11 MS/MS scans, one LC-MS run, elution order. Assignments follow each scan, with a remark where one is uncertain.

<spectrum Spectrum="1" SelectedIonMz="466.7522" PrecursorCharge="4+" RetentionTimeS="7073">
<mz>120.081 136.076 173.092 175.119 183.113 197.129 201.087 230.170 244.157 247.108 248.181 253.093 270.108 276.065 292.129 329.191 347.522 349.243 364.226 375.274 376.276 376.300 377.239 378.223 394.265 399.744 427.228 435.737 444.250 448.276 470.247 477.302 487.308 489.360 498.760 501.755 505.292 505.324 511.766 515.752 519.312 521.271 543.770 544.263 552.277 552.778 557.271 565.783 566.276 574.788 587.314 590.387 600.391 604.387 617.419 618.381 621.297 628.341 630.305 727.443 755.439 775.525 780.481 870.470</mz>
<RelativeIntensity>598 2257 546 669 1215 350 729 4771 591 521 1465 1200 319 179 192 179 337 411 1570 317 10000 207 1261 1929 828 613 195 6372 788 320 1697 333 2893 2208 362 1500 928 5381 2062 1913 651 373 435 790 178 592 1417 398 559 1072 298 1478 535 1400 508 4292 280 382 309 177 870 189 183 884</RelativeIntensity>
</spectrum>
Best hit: [TMT6plex]-FQLHDC[Carbamidomethyl]TQVEK[TMT6plex] at M+1, firm
Bonds covered: 9 of 10; Order not fixed by the main ion series: V9-E10
Marked peaks:
120.081 Imm-F
230.170 tag ion
244.157 y2-H2O²⁺
253.093 internal HD
276.065 internal DC[Carbamidomethyl]
349.243 a1
376.276 y1
377.239 b1
378.223 b4²⁺
427.228 b5-NH3²⁺
435.737 b5²⁺
477.302 a2
487.308 y2-H2O
505.292 b2
515.752 b6²⁺
557.271 b7-H2O²⁺
566.276 b7²⁺
590.387 a3
604.387 y3
618.381 b3
621.297 b8-H2O²⁺
630.305 b8²⁺
727.443 a4
755.439 b4
870.470 b5

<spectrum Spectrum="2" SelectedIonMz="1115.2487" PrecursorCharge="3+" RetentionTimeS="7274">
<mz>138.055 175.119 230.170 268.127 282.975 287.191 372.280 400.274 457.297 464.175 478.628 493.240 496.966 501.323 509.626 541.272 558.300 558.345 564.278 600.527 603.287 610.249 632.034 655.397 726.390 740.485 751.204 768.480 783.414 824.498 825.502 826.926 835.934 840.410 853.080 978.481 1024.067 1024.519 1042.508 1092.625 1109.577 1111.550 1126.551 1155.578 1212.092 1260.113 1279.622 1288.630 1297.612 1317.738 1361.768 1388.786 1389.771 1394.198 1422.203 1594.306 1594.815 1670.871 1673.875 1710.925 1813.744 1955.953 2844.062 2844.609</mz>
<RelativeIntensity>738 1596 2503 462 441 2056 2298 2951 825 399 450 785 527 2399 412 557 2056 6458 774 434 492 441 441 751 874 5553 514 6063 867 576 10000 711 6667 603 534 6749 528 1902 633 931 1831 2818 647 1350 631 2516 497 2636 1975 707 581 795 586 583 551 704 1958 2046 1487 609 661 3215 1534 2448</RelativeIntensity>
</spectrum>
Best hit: [TMT6plex]-GLTGPIGPP[Oxidation]GPAGAP[Oxidation]GDK[TMT6plex]GESGP[Oxidation]SGPAGPTGAR, fair
Marked peaks:
175.119 y1
230.170 tag ion
268.127 internal GPP[Oxidation]
287.191 b1
372.280 a2
400.274 b2
493.240 internal PP[Oxidation]GPAG
501.323 b3
541.272 y6-NH3
558.300 y6
558.345 b4
564.278 y13²⁺
655.397 b5
726.390 y8
740.485 a6
768.480 b6
783.414 y9
825.502 b7
826.926 y16-H2O²⁺
835.934 y16²⁺
978.481 y19²⁺
1042.508 y21²⁺
1092.625 b10
1109.577 precursor-NH3³⁺
1126.551 y23²⁺
1260.113 y26²⁺
1279.622 y27-H2O²⁺
1288.630 y27²⁺
1317.738 b13
1388.786 b14
1422.203 y30²⁺
1670.871 y16
1673.875 b17
1955.953 y19

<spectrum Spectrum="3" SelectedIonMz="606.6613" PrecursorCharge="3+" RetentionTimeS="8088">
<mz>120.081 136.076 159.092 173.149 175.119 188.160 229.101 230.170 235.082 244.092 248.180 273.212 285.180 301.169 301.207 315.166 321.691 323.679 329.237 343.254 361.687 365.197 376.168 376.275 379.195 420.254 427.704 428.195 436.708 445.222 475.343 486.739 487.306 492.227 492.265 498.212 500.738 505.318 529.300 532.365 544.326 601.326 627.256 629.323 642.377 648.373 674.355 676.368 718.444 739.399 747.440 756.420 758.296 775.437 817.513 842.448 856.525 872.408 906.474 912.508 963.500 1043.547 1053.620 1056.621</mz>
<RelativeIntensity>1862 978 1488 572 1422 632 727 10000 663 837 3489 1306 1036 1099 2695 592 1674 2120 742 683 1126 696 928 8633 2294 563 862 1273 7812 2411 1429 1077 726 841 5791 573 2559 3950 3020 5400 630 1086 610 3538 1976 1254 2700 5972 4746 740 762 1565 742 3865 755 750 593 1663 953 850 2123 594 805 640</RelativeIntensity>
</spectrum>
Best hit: [TMT6plex]-APMFVMGVNHEK[TMT6plex], firm
Precursor mass error: -6.2 ppm; Bonds covered: 10 of 11; Order not fixed by the main ion series: P2-M3
Marked peaks:
120.081 Imm-F
230.170 tag ion
273.212 a1
301.207 b1
321.691 y3²⁺
376.168 internal PMF
376.275 y1
487.306 y2-H2O
505.318 y2
529.300 b3
642.377 y3
648.373 a4
676.368 b4
739.399 y4-NH3
747.440 a5
756.420 y4
775.437 b5
906.474 b6
912.508 y6
963.500 b7
1043.547 y7

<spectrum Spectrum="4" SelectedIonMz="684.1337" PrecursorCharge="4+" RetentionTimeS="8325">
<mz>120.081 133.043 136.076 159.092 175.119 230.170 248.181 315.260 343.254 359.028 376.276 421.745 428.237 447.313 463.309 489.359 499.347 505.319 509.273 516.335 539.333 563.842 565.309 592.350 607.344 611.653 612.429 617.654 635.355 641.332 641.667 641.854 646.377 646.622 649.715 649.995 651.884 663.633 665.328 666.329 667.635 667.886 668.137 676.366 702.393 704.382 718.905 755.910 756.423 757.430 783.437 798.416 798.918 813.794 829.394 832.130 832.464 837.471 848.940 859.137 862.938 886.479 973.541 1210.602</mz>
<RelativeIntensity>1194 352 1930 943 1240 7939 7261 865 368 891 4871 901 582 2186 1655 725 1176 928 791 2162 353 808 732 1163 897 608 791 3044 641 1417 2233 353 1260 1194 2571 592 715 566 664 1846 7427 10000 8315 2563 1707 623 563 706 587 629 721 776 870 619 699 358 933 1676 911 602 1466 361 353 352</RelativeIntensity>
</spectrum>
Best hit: [TMT6plex]-VGLLQREEM[Oxidation]QAQLRELESK[TMT6plex] at M+2, fair; alternatively [TMT6plex]-VGLLQREEM[Oxidation]Q[Deamidated]AQLRELESK[TMT6plex] at M+1, speculative; alternatively [TMT6plex]-VGLLQ[Deamidated]REEM[Oxidation]QAQLRELESK[TMT6plex] at M+1, speculative
Marked peaks (top candidate):
230.170 tag ion
376.276 y1
463.309 y2
499.347 b3
592.350 y3
612.429 b4
651.884 y9²⁺
667.635 precursor-CH4SO⁴⁺
667.886 precursor-CH4SO⁴⁺ 13C
668.137 precursor-CH4SO⁴⁺ 13C2
676.366 b15³⁺

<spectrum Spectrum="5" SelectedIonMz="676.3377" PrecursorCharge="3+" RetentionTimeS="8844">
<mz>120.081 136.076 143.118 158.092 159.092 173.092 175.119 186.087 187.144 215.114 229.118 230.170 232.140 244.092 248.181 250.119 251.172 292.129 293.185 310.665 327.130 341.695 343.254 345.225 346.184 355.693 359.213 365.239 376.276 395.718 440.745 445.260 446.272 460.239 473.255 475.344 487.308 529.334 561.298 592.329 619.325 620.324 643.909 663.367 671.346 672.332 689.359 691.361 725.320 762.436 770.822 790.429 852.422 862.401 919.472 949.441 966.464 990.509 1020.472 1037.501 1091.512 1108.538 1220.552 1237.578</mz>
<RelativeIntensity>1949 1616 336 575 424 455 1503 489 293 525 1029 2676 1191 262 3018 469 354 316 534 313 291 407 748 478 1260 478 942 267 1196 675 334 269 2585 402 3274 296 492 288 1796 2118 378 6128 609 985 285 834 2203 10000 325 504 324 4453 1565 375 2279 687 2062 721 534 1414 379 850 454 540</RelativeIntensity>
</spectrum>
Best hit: [TMT6plex]-ENFAVEAANYQDTIGR, firm
Precursor mass error: -2.3 ppm; Bonds covered: 15 of 15; Order not fixed by the main ion series: none
Marked peaks:
120.081 Imm-F
136.076 Imm-Y
158.092 y1-NH3
175.119 y1
186.087 internal AN
215.114 y2-NH3
229.118 internal VE
230.170 tag ion
232.140 y2
244.092 internal QD
292.129 internal YQ
345.225 y3
359.213 b1
445.260 a2
446.272 y4
473.255 b2
561.298 y5
592.329 a3
620.324 b3
663.367 a4
671.346 y6-H2O
672.332 y6-NH3
689.359 y6
691.361 b4
762.436 a5
790.429 b5
852.422 y7
919.472 b6
949.441 y8-NH3
966.464 y8
990.509 b7
1020.472 y9-NH3
1037.501 y9
1091.512 y10-NH3
1108.538 y10
1220.552 y11-NH3
1237.578 y11

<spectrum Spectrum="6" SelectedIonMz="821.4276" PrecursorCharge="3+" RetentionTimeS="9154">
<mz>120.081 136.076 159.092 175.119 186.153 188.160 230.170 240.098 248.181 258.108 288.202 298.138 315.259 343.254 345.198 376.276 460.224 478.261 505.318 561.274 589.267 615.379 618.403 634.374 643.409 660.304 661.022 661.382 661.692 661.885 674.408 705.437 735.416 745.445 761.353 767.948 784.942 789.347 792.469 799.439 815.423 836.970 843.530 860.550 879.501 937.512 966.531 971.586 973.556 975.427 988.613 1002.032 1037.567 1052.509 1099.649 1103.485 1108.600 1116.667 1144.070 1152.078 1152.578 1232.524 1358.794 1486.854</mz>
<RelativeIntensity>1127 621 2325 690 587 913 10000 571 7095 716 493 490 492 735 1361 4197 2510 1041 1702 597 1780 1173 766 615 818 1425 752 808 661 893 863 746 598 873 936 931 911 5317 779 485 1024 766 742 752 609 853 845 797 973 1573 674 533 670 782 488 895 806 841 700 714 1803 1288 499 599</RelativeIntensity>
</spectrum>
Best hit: [TMT6plex]-DDEAEWQELQQSIQRK[TMT6plex] at M+1, firm
Bonds covered: 12 of 15; Order not fixed by the main ion series: S12-R15
Marked peaks:
159.092 Imm-W
230.170 tag ion
240.098 internal QE-H2O
258.108 internal QE
345.198 b1
376.276 y1
460.224 b2
561.274 a3
589.267 b3
615.379 y8²⁺
643.409 y3-NH3
660.304 b4
735.416 y10-NH3²⁺
761.353 a5
789.347 b5
815.423 precursor-NH3³⁺
836.970 y11²⁺
843.530 y5-NH3
860.550 y5
971.586 y6-NH3
975.427 b6
988.613 y6
1099.649 y7-NH3
1103.485 b7
1116.667 y7
1232.524 b8
1358.794 y9
1486.854 y10

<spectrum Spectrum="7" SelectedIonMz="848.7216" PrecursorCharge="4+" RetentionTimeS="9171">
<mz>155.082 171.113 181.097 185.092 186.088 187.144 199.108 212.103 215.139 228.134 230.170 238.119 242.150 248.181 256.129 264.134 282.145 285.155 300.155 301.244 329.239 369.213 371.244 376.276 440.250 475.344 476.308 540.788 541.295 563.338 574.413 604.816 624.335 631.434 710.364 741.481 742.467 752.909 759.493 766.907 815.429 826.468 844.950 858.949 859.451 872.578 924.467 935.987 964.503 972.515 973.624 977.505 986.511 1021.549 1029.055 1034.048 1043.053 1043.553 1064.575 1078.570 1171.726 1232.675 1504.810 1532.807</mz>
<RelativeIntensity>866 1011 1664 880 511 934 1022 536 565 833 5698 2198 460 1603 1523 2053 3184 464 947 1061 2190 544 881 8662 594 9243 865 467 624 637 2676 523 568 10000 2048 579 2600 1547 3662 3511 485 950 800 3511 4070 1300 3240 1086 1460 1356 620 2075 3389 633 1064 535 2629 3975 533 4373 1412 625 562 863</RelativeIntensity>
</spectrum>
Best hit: [TMT6plex]-VFSYMDRQPNLPSP[Oxidation]GTLAPTTLQGVVK[TMT6plex] at M+1, tentative; alternatively [TMT6plex]-VFSYM[Oxidation]DRQPNLPSPGTLAPTTLQGVVK[TMT6plex] at M+1, speculative
Marked peaks (top candidate):
230.170 tag ion
282.145 internal PTT-H2O
285.155 internal QGV
300.155 internal PTT
301.244 a1
329.239 b1
376.276 y1
475.344 y2
476.308 b2
541.295 internal PTTLQ
563.338 b3
574.413 y3
631.434 y4
742.467 y5-NH3
759.493 y5
872.578 y6
972.515 y25³⁺
973.624 y7
1021.549 y26³⁺
1171.726 y9

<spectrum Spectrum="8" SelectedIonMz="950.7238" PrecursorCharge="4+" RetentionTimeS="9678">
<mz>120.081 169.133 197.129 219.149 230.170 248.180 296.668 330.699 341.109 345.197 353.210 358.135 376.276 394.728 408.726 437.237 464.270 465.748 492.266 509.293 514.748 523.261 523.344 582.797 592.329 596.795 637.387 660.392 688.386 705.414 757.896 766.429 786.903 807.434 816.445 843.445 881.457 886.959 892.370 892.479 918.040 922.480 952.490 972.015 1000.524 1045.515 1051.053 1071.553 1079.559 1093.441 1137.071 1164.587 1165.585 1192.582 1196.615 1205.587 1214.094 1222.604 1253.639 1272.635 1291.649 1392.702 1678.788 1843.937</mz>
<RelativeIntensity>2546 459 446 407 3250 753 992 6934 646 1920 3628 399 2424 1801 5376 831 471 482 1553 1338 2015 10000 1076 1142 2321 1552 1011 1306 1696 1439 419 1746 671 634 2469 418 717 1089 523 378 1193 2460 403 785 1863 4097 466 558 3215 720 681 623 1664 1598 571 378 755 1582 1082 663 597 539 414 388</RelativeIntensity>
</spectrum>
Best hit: [TMT6plex]-DFM[Oxidation]IQGGDFVNGDGTGVASIYRGPFADENFK[TMT6plex] at M+1, fair; alternatively [TMT6plex]-DFM[Oxidation]IQGGDFVN[Deamidated]GDGTGVASIYRGPFADENFK[TMT6plex], speculative
Marked peaks (top candidate):
120.081 Imm-F
230.170 tag ion
345.197 b1
358.135 internal QGGD
376.276 y1
464.270 a2
492.266 b2
523.344 y2
637.387 y3
688.386 b4-CH4SO
766.429 y4
786.903 y11²⁺
816.445 b5-CH4SO
843.445 y12²⁺
881.457 y5
886.959 y13²⁺
922.480 y14²⁺
952.490 y6
972.015 y15²⁺
1000.524 y16²⁺
1045.515 b8-CH4SO
1051.053 y17²⁺
1079.559 y18²⁺
1137.071 y19²⁺
1165.585 y20²⁺
1192.582 b9-CH4SO
1196.615 y8
1214.094 y21-NH3²⁺
1222.604 y21²⁺
1253.639 y9
1291.649 b10-CH4SO
1392.702 y10-NH3
1843.937 y14

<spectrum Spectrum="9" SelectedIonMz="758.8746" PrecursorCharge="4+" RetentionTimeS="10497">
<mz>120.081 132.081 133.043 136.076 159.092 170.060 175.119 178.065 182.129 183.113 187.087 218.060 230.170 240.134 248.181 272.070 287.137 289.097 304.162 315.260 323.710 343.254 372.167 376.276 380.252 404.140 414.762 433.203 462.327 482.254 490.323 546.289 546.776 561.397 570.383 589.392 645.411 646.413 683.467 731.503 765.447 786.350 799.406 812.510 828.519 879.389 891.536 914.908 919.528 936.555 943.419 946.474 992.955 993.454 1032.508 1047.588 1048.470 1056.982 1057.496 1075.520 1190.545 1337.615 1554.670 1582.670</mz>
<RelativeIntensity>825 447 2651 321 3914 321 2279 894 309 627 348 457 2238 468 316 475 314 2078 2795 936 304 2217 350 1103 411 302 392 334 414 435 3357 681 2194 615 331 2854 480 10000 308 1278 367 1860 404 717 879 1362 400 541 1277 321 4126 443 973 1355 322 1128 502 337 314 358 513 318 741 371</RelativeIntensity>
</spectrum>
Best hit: [TMT6plex]-IFVGLC[Carbamidomethyl]QVGAWGC[Carbamidomethyl]FDEFNRLEER at M+1, firm
Bonds covered: 16 of 22; Order not fixed by the main ion series: L5-C6, G12-D15, F17-R19
Marked peaks:
120.081 Imm-F
133.043 Imm-C(cam)
159.092 Imm-W
175.119 y1
218.060 internal GC[Carbamidomethyl]
230.170 tag ion
287.137 y2-NH3
289.097 internal C[Carbamidomethyl]Q
304.162 y2
315.260 a1
343.254 b1
372.167 internal GAWG
404.140 internal WGC[Carbamidomethyl]
433.203 y3
462.327 a2
482.254 y7²⁺
490.323 b2
546.289 y4
546.776 y8²⁺
561.397 a3
589.392 b3
646.413 b4
786.350 y12²⁺
799.406 y6-NH3
879.389 y13²⁺
891.536 a6
914.908 y14²⁺
919.528 b6
943.419 y15²⁺
946.474 y7-NH3
992.955 y16²⁺
993.454 y16²⁺ 13C
1047.588 b7
1048.470 y17-NH3²⁺
1056.982 y17²⁺
1075.520 y8-NH3
1190.545 y9-NH3
1337.615 y10-NH3
1554.670 y12-NH3

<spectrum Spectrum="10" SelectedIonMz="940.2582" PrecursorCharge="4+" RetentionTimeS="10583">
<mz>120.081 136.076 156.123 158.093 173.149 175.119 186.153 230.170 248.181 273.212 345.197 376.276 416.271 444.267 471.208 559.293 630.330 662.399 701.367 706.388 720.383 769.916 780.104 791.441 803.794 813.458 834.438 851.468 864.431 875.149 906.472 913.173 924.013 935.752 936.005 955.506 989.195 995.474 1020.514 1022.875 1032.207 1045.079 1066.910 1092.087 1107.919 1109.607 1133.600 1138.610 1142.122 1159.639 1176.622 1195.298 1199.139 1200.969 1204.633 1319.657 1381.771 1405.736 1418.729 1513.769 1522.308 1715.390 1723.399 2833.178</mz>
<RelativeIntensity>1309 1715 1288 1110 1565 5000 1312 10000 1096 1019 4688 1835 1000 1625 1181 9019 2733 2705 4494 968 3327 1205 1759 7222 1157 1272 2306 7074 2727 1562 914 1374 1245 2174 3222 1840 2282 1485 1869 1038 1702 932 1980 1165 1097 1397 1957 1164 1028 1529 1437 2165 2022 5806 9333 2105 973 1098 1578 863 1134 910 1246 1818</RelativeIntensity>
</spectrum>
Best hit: [TMT6plex]-DVDAAYMSK[TMT6plex]VELEAK[TMT6plex]VDALNDEINFLR at M+2, firm
Bonds covered: 21 of 26; Order not fixed by the main ion series: S8-K9, L12-E13, A14-K15, I23-N24, F25-L26
Marked peaks:
120.081 Imm-F
136.076 Imm-Y
158.093 y1-NH3
175.119 y1
230.170 tag ion
345.197 b1
416.271 a2
444.267 b2
559.293 b3
630.330 b4
662.399 y5
701.367 b5
720.383 b9²⁺
769.916 b10²⁺
780.104 b15³⁺
791.441 y6
834.438 b11²⁺
851.468 b17³⁺
864.431 b6
875.149 b18³⁺
906.472 y7
924.013 y14²⁺
955.506 b13²⁺
989.195 b21³⁺
995.474 b7
1020.514 y8
1032.207 b22³⁺
1045.079 y16²⁺
1107.919 b24³⁺
1109.607 y17²⁺
1133.600 y9
1204.633 y10
1319.657 y11
1418.729 y12

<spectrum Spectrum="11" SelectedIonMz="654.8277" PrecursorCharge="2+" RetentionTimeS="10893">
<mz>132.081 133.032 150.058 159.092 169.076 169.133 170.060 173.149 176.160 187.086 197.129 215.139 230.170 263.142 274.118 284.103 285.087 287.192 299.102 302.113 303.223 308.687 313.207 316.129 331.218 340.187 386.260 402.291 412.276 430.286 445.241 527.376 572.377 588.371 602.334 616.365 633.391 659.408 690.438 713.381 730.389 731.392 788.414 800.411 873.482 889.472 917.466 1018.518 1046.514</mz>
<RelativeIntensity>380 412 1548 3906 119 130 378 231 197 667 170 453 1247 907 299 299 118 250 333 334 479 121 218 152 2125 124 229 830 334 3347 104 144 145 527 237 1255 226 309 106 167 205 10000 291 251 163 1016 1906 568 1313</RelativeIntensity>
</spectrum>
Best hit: [TMT6plex]-TVWDWELM, firm
Precursor mass error: -1.1 ppm; Bonds covered: 7 of 7; Order not fixed by the main ion series: none
Marked peaks:
150.058 y1
159.092 Imm-W
230.170 tag ion
263.142 y2
274.118 internal WD-CO
302.113 internal WD
303.223 a1
316.129 internal WE
331.218 b1
402.291 a2
412.276 b2-H2O
430.286 b2
588.371 a3
616.365 b3
713.381 b4-H2O
731.392 b4
889.472 a5
917.466 b5
1018.518 a6
1046.514 b6

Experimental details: The sample comes from Homo sapiens. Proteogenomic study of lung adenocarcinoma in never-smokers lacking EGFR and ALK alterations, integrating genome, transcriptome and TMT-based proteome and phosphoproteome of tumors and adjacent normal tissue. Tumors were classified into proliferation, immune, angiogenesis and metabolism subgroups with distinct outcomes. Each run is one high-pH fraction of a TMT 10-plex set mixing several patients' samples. Sample conditions: material: lung tissue; clinical group: never-smoker lung adenocarcinoma without EGFR or ALK alteration; extract: tryptic peptides, high-pH reversed-phase fraction, global proteome; fraction: 21. The protein sample was treated with trypsin for digestion. Fragment spectra were generated by HCD and measured on Q Exactive.